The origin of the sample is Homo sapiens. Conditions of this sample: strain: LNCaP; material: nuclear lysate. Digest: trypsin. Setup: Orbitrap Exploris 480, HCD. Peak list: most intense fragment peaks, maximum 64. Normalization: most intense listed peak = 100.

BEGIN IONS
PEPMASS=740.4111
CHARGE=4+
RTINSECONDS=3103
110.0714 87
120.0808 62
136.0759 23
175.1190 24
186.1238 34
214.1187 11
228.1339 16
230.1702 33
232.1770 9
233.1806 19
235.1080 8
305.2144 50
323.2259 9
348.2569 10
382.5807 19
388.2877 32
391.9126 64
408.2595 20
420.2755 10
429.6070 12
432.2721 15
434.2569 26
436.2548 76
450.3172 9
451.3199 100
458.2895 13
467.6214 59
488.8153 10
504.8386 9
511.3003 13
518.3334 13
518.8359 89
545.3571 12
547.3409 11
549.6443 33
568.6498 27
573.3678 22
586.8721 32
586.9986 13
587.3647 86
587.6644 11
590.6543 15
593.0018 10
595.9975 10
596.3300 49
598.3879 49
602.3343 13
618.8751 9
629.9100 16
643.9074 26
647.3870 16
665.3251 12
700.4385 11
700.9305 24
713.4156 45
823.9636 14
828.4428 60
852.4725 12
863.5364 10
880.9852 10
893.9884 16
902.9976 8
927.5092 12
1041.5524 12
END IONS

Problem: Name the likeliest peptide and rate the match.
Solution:
1. [+304.2071]-EIGK[+304.2071]HINMDGTINVDDFK[+304.2071] | almost certain, 99%

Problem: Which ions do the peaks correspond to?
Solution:
451.3199 y1
518.8359 b4(2+)
110.0714 immonium H
587.3647 b5(2+)
391.9126 b5(3+)
120.0808 immonium F
828.4428 y4
467.6214 b7(3+)
305.2144 intact tag
598.3879 y2
713.4156 y3
186.1238 internal NV-CO
549.6443 b9(3+)
568.6498 b10(3+)
643.9074 b6(2+)
434.2569 b1
700.9305 b7(2+)
893.9884 b11-H2O(2+)
228.1339 internal IN
823.9636 b9(2+)
511.3003 b8(3+)
602.3343 b11(3+)
852.4725 b10(2+)
927.5092 y5
1041.5524 y6
429.6070 b6(3+)
547.3409 b2
214.1187 internal NV
902.9976 b11(2+)

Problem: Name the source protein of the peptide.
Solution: U5 small nuclear ribonucleoprotein 200 kDa helicase (SNRNP200, O75643), residues 520 to 537.